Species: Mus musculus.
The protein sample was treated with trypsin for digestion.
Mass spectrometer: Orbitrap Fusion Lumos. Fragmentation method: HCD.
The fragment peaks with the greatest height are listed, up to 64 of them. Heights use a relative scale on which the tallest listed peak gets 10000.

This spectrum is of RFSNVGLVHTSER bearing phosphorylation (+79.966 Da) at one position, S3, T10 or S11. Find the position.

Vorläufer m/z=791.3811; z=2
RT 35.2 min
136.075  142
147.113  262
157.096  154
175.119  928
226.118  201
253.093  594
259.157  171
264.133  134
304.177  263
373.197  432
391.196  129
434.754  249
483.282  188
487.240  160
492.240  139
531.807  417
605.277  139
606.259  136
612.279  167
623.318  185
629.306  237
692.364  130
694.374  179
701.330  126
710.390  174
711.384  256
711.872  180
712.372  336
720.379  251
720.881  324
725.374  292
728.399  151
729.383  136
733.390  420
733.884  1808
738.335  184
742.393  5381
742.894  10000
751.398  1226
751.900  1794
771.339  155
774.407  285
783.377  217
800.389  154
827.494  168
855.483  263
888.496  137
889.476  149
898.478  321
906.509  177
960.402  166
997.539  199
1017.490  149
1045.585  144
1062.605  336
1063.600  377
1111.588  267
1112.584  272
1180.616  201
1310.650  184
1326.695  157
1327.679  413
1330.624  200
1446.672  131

The modification is assigned to S3: RFS[Phospho]NVGLVHTSER. What is seen for y5 at 629.306, y8 at 898.478 and y10 at 1111.588 fits S3 and does not fit T10. Compatible with y5 at 629.306, y8 at 898.478 and y9 at 997.539: S3. Not compatible: S11.

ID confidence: 0.99
Identified fragments: y1 at 175.119, y3 at 391.196, y4 at 492.240, y5 at 629.306, y8 at 898.478, y9 at 997.539, y10 at 1111.588, b2 at 304.177, y5-NH3 at 612.279, y12-H3PO4 at 1327.679, b3-H3PO4 at 373.197, b4-H3PO4 at 487.240, b8-H3PO4 at 855.483, b11-H3PO4 at 1180.616, precursor-H3PO4²⁺ at 742.393, y10+i at 1112.584